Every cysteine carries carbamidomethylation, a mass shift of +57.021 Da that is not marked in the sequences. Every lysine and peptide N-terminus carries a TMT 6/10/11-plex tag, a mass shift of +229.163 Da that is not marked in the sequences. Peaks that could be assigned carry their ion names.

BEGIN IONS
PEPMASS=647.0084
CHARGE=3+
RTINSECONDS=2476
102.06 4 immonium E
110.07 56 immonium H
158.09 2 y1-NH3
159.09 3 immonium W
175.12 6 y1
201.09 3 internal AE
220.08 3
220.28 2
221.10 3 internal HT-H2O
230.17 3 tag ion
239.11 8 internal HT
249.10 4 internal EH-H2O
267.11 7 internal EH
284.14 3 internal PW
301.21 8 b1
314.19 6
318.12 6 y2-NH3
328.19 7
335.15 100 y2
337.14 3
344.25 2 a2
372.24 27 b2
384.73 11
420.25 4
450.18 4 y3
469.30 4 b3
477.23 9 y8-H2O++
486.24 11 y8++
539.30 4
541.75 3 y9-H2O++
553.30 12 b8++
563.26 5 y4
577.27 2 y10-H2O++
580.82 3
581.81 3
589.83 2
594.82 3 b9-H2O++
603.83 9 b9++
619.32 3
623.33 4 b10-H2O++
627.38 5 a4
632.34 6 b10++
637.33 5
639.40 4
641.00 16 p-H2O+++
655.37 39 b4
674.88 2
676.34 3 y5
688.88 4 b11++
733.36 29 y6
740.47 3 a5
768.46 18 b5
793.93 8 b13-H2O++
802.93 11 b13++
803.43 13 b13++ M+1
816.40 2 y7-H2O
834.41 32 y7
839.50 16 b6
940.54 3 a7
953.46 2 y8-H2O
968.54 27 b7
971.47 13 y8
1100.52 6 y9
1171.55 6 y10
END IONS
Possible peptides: {"AAPWLAEHTGLLDCR": "very strong, 99%"}
Modifications: only the fixed ones | Molecular formula: C83[13C]4H136N23[15N]O24S | Precursor mass error: +2.5 ppm | Explained intensity: 90% | Bond coverage: 14 of 14 | Protein's organism: Oceanidesulfovibrio marinus | Measured neutral mass: 1938.003 Da | Order not fixed by the main ion series: none

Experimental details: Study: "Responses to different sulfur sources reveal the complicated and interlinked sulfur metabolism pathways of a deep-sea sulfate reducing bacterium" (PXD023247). Sample: Oceanidesulfovibrio marinus. Sample conditions: run type: fraction series; strain: CS1; material: cells. Digestion of the proteins employed trypsin. Spectra from Q Exactive Plus, fragmentation method HCD.